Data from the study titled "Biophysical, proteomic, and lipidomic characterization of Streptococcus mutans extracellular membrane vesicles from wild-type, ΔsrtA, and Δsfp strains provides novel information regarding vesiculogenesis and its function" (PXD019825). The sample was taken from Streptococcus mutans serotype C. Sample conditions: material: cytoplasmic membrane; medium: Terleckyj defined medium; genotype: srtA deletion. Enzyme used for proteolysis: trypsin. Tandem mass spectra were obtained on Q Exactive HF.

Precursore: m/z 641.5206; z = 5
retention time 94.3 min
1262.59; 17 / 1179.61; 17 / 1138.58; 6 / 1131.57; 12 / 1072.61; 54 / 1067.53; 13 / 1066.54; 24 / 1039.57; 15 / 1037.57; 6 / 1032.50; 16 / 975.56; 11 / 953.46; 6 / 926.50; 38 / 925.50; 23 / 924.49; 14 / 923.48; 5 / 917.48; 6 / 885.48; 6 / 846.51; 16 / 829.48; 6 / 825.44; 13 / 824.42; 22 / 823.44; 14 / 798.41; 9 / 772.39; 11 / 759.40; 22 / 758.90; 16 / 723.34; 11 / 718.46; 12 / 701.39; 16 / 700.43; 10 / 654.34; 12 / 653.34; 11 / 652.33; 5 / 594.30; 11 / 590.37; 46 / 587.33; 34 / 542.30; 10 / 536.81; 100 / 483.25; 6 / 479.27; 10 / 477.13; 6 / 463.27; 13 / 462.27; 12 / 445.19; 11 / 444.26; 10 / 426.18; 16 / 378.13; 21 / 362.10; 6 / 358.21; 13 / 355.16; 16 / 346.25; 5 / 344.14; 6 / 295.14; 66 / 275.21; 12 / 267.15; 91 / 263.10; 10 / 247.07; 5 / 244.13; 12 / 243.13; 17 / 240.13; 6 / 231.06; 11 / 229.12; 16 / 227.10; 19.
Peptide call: FFMVDKQGLLFDDMDDLTPEQKPFAKK (confidence 99%)
PTMs: none; Elemental formula: C147H223N33O43S2; Calculated monoisotopic mass: 3202.5719 Da; Precursor error: -1.6 ppm; Explained intensity: 68%; Bonds covered: 16 of 26; Precursor neutral mass: 3202.567 Da; Residues the ladder does not order: V4-G8, F11-D13, D16-L17, P23-F24
Annotated peaks: 275.21 is y2 +KK, 346.25 is y3 +A, 590.37 is y5 +PF, 718.46 is y6 +K, 846.51 is y7 +Q, 975.56 is y8 +E, 1072.61 is y9 +P, 536.81 is y9 2+, 358.21 is y9 3+, 587.33 is y10 2+ +T, 701.39 is y12 2+ +DL, 758.90 is y13 2+ +D, 824.42 is y14 2+ +M, 295.14 is b2 +FF, 426.18 is b3 +M, 953.46 is b8, 1066.54 is b9 +L, 1179.61 is b10 +L, 829.48 is y7-NH3, 479.27 is y8-H2O 2+, 267.15 is a2, 227.10 is internal PE, 229.12 is internal DL, 231.06 is internal DD, 247.07 is internal DM, 263.10 is internal FD, 344.14 is internal DDL, 355.16 is internal PEQ, 362.10 is internal DDM, 378.13 is internal FDD, 444.26 is internal KPFA, 445.19 is internal DDLT, 477.13 is internal DDMD, 483.25 is internal PEQK, 759.40 is y13 2+ M+1